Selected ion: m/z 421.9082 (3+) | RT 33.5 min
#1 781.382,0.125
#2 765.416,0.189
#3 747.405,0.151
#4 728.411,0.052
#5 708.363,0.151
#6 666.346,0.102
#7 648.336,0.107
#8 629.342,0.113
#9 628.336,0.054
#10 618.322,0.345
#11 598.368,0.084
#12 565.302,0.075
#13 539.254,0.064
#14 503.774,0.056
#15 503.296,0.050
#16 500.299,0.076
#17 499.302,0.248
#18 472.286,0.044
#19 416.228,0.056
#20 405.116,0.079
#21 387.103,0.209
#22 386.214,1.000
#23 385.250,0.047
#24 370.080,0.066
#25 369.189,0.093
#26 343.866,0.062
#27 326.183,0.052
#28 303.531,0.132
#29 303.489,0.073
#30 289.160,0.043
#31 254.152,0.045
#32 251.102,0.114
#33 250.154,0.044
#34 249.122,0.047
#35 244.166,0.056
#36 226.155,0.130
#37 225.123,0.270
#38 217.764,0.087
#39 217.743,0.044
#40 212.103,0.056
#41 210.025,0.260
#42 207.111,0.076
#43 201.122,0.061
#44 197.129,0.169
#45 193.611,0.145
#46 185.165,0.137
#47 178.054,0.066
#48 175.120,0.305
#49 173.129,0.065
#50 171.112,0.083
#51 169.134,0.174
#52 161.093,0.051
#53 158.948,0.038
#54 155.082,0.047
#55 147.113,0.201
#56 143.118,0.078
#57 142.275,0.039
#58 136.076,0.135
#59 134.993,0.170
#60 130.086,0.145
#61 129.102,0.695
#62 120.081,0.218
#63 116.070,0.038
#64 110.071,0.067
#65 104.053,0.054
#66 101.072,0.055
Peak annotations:
175.120 → y1+ +R
289.160 → y2+ +N
386.214 → y3+ +P
193.611 → y3++
499.302 → y4+ +I
250.154 → y4++
598.368 → y5+ +V
565.302 → b5+
666.346 → b6+ +T
765.416 → b7+ +V
369.189 → y3-NH3+
648.336 → b6-H2O+
747.405 → b7-H2O+
416.228 → p-NH3+++
136.076 → imm. Y
Rank 1: KTYTATVIPNR, secure
Molecular formula: C56H94N16O17
Theoretical neutral mass: 1262.6983 Da
Precursor error: +3.5 ppm
Protein match: DNA-directed RNA polymerase subunit beta (rpoB, A0ABT6T956)
Residues: 155-165
Neutral mass: 1262.703 Da
Stretches of unproven order: K1-A5

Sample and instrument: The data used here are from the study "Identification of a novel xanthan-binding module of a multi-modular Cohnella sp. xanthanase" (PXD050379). The sample material stems from Cohnella sp. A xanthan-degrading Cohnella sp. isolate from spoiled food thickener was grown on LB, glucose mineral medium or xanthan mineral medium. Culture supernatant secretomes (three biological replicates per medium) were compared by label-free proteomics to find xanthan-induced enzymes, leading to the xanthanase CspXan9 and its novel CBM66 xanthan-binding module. Conditions of this sample: strain: 56 VKM B-36720; genome: JAZDQE000000000; material: culture supernatant (secretome); extract: in-gel tryptic digest. Proteolysis was carried out with trypsin. Note that the data were acquired on Q Exactive HF with HCD fragmentation.